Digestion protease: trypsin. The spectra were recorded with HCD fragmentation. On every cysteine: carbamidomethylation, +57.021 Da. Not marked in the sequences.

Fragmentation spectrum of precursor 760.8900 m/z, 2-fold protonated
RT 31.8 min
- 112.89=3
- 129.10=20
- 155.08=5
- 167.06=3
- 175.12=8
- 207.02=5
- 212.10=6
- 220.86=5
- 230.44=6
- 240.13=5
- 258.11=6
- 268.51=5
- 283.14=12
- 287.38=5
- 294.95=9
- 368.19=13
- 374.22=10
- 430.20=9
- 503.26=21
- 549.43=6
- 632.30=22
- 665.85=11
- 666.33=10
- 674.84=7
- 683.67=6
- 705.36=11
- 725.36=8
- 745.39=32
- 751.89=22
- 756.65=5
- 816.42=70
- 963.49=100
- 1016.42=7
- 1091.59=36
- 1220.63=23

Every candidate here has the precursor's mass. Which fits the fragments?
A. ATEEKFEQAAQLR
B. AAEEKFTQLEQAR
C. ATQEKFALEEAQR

Best fit: C
Looking at matched b and y ions, we get 3 for A, 4 for B and 13 for C.

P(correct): 0.99
Fragment assignments: {"y(8)": 963.49, "y(7)": 816.42, "y(9)": 1091.59, "y(6)": 745.39, "y(10)": 1220.63, "y(5)": 632.30, "prec-H2O++": 751.89, "y(4)": 503.26, "b(3)-H2O": 283.14, "b(6)": 705.36, "y(11)-H2O++": 665.85, "y(11)-NH3++": 666.33, "y(3)": 374.22, "b(4)": 430.20, "y(12)++": 725.36, "y(1)": 175.12, "y(11)++": 674.84, "internal QE": 258.11, "b(2)-H2O": 155.08}